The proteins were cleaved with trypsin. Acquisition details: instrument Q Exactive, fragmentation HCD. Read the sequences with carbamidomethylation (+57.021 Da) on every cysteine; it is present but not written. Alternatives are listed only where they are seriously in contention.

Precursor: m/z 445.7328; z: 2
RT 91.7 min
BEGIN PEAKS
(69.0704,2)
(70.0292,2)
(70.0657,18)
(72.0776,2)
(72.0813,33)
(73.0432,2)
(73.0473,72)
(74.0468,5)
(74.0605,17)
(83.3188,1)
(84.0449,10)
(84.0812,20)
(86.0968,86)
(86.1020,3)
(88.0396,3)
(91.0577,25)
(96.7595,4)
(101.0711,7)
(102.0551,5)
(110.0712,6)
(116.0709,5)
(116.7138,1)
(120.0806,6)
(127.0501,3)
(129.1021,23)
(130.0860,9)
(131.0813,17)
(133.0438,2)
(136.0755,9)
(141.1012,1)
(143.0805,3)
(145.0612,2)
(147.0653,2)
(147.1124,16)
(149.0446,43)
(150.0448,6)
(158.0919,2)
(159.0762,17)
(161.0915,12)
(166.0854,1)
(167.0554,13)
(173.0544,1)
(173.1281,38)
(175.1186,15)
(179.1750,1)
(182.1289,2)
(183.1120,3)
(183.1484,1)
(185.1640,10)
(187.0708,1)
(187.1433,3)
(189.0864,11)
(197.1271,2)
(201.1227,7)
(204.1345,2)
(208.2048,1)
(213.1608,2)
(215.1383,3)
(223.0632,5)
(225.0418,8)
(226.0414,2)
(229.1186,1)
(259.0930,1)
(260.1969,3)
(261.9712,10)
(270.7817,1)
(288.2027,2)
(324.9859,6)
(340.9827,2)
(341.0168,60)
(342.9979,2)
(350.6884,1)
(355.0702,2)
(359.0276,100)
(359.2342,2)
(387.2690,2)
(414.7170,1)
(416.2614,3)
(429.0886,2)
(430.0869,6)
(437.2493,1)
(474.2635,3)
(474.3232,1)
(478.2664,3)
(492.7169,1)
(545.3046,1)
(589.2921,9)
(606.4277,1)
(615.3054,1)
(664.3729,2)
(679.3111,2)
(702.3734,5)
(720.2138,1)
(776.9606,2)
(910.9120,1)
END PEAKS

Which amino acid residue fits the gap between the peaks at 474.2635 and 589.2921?
The distance between the peaks is 115.0286, which fits the residue mass of aspartate (D), 115.0269.

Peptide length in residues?
Number of residues: 8.

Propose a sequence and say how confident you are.
- TSIDDAIR (prob. 99%)

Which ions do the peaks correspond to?
74.0605 = a1, 86.0968 = Imm-L/I, 88.0396 = Imm-D, 158.0919 = y1-NH3, 161.0915 = a2, 175.1186 = y1, 189.0864 = b2, 288.2027 = y2, 359.2342 = y3, 474.2635 = y4, 589.2921 = y5, 702.3734 = y6

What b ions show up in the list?
b2.

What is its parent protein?
Uncharacterized protein (TRIADDRAFT_9528, B3RN81, Trichoplax adhaerens), residues 18 to 25.

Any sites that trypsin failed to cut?
No, none.

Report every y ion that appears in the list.
y1, y2, y3, y4, y5 and y6.